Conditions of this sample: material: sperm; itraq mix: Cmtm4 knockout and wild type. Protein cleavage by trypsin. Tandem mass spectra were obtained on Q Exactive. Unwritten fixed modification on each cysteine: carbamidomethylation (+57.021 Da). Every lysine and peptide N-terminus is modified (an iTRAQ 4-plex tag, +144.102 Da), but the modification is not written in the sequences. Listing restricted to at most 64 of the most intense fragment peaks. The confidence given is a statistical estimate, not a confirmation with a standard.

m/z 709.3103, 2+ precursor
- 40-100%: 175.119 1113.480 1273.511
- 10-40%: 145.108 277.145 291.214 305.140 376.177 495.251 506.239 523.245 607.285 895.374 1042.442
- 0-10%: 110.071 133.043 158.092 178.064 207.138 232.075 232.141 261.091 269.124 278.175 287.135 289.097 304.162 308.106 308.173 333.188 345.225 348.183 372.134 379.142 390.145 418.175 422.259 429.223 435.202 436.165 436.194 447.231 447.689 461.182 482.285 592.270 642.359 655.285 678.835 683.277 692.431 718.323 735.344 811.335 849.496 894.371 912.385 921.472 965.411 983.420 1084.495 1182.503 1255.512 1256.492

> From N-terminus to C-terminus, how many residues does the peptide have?
Residues: 10.

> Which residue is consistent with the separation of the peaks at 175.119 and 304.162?
The two peaks differ by 129.043; this matches glutamate (E), residue mass 129.043.

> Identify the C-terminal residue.
That is arginine (R).

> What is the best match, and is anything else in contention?
CAFCQTAMER
Probability: 99%

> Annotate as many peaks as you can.
133.043 [C(cam) immonium]; 145.108 [intact tag]; 158.092 [y(1)-17]; 175.119 [y(1)]; 261.091 [int ME]; 277.145 [a(1)]; 287.135 [y(2)-17]; 289.097 [int CQ]; 304.162 [y(2)]; 305.140 [b(1)]; 308.106 [int FC]; 348.183 [a(2)]; 372.134 [int CQT-18]; 376.177 [b(2)]; 379.142 [int AFC]; 390.145 [int CQT]; 418.175 [y(3)-17]; 435.202 [y(3)]; 436.165 [int FCQ]; 461.182 [int CQTA]; 495.251 [a(3)]; 506.239 [y(4)]; 523.245 [b(3)]; 607.285 [y(5)]; 655.285 [a(4)]; 683.277 [b(4)]; 718.323 [y(6)-17]; 735.344 [y(6)]; 811.335 [b(5)]; 894.371 [b(6)-18]; 895.374 [y(7)]; 912.385 [b(6)]; 965.411 [b(7)-18]; 983.420 [b(7)]; 1042.442 [y(8)]; 1113.480 [y(9)]

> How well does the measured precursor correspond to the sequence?
Calculation gives m/z 709.3108, hence an error of -0.7 ppm.

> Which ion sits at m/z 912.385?
m/z: 912.385 | Ion: b(6) | Description: the first 6 residues (CAFCQT), charge 1+